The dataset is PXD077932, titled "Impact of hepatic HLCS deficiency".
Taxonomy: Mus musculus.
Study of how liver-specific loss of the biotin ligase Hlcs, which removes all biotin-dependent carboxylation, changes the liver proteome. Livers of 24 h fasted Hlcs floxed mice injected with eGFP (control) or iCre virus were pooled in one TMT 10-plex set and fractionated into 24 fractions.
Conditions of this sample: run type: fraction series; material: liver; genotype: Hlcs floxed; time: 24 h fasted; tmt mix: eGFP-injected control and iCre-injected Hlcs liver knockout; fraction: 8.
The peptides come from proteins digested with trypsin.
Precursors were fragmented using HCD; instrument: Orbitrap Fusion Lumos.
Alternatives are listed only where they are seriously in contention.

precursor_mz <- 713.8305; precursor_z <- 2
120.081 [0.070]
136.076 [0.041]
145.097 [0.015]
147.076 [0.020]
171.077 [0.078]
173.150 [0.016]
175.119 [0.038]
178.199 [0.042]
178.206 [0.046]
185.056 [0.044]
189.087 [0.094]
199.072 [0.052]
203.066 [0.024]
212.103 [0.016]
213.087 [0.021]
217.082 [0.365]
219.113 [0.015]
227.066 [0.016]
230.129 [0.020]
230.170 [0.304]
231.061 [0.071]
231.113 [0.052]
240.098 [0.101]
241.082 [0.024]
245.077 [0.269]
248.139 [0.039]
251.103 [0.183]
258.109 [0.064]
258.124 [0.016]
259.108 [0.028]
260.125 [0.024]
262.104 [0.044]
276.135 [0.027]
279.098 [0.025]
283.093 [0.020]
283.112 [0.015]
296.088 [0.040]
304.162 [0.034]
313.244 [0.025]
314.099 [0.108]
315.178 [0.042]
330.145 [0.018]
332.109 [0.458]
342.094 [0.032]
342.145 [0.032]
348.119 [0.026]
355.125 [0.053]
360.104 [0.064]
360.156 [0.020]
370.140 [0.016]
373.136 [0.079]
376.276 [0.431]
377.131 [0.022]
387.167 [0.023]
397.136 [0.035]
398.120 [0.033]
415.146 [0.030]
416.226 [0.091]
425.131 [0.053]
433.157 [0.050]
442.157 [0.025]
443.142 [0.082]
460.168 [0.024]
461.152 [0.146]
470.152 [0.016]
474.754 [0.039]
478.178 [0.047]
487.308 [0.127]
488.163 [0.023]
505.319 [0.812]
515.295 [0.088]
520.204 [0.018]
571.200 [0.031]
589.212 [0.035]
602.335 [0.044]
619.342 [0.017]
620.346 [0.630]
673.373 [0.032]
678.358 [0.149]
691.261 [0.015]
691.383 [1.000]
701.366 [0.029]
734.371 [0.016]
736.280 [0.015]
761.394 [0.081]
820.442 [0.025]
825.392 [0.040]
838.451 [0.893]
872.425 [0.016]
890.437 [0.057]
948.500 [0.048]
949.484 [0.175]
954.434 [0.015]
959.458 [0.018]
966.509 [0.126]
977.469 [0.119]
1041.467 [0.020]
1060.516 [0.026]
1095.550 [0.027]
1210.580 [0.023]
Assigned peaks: 120.081 [immonium F], 189.087 [a_2], 199.072 [b_2-H2O], 203.066 [internal DD-CO], 217.082 [b_2], 219.113 [internal FA], 227.066 [internal DE-H2O], 230.170 [whole tag], 231.061 [internal DD], 240.098 [internal EQ-H2O], 245.077 [internal DE], 248.139 [internal QF-CO], 258.109 [internal EQ], 276.135 [internal QF], 314.099 [b_3-H2O], 332.109 [b_3], 342.094 [internal DDE-H2O], 355.125 [internal DEQ-H2O], 360.104 [internal DDE], 373.136 [internal DEQ], 376.276 [y_1], 433.157 [a_4], 443.142 [b_4-H2O], 461.152 [b_4], 474.754 [y_6-H2O++], 487.308 [y_2-H2O], 488.163 [internal DDEQ], 505.319 [y_2], 520.204 [internal DEQF], 571.200 [b_5-H2O], 589.212 [b_5], 602.335 [y_3-H2O], 620.346 [y_3], 673.373 [y_4-H2O], 691.383 [y_4], 736.280 [b_6], 820.442 [y_5-H2O], 838.451 [y_5], 948.500 [y_6-H2O], 949.484 [y_6-NH3], 966.509 [y_6], 1095.550 [y_7], 1210.580 [y_8]
Likeliest peptide: TDDEQFADEK[+229.1629] - confident, 99%
Modified residues: a TMT 6/10/11-plex tag on K10
Calculated monoisotopic mass: 1425.6463 Da
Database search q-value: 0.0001
From protein: Calcium-binding protein 39-like (Cab39l, Q9DB16)
Location: 313-322
Order not fixed by the main ion series: T1-D2